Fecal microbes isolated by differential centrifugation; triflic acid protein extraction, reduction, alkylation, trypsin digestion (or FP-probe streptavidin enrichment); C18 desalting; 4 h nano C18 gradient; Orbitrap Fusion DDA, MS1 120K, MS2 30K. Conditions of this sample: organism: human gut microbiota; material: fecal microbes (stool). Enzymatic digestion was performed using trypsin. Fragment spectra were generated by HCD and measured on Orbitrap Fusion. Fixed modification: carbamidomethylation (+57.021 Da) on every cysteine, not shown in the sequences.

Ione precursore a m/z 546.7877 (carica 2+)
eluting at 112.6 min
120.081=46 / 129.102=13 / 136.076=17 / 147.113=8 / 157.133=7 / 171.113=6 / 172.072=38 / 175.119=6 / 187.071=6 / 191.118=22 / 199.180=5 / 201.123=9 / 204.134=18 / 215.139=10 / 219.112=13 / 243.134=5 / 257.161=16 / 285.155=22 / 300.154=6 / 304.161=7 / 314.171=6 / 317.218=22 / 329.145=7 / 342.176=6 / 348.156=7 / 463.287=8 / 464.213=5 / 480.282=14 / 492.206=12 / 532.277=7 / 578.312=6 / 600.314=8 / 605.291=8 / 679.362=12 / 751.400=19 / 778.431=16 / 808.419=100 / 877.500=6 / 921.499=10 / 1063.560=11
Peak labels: y_1 (147.113), y_2 (204.134), y_3 (317.218), y_4 (480.282), y_7 (751.400), y_8 (808.419), y_9 (921.499), b_2 (172.072), b_3 (285.155), b_4 (342.176), y_1-H2O (129.102), a_3 (257.161), internal-LG (171.113), internal-GGDV (329.145), immonium Y (136.076)
Candidate sequences:
#1 [Carbamyl]-GALGGDVYLGK (confidence 85%)
Calculated monoisotopic mass: 1091.5611 Da; Backbone bonds with an ion: 7 of 10; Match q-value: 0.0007; Precursor neutral mass: 1091.561 Da; Residues whose order the peaks leave open: G1-A2, G5-V7